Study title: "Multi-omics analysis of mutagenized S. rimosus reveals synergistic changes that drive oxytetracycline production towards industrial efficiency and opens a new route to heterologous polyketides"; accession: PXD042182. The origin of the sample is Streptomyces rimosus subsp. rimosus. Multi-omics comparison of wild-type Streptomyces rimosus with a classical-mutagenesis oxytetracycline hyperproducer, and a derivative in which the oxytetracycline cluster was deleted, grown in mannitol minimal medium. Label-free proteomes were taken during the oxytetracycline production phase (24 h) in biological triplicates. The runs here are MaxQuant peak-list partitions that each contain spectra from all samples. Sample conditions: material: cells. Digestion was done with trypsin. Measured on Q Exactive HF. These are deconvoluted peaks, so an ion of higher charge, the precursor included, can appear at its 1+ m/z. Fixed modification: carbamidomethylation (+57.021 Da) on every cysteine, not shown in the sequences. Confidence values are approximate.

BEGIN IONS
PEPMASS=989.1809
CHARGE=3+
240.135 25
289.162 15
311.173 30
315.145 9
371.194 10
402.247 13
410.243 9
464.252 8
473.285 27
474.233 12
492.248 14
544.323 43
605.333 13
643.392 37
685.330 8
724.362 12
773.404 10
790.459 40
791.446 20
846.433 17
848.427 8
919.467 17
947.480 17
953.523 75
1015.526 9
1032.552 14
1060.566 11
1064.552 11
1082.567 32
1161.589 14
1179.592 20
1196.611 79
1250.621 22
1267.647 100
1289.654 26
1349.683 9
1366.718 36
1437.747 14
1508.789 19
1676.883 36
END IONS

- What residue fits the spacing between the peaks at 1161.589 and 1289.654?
  Delta = 128.065; match: glutamine (Q) (residue mass 128.059).

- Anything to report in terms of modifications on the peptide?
  Modifications to report: none.

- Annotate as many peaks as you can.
  240.135 b3-H2O | 289.162 y2 | 311.173 b4-H2O | 315.145 int WQ | 371.194 int QLE | 402.247 y3 | 410.243 int PAAAV | 464.252 a5 | 473.285 y4 | 474.233 b5-H2O | 492.248 b5 | 544.323 y5 | 605.333 b6 | 643.392 y6 | 773.404 b7-H2O | 790.459 y7 | 919.467 b8 | 953.523 y8 | 1015.526 b9-NH3 | 1032.552 b9 | 1064.552 y9-H2O | 1082.567 y9 | 1161.589 b10 | 1179.592 y10-NH3 | 1196.611 y10 | 1250.621 y11-NH3 | 1267.647 y11 | 1289.654 b11 | 1349.683 y12-NH3 | 1366.718 y12 | 1437.747 y13 | 1508.789 y14 | 1676.883 y16

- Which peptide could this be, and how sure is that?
  GLSAYLWQLEQPAAAVANEYFVAAINR
Assignment confidence: 99%

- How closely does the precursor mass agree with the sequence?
  Error in ppm: +2.5 (calculated m/z 989.1784).

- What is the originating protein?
  N-carbamoyl-D-amino acid hydrolase (SRIMR7_07420, A0ABY3YWE5), residues 188 to 214.

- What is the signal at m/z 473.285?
  m/z 473.285 is assigned as y4, that is, the last 4 residues (AINR), charge 1+.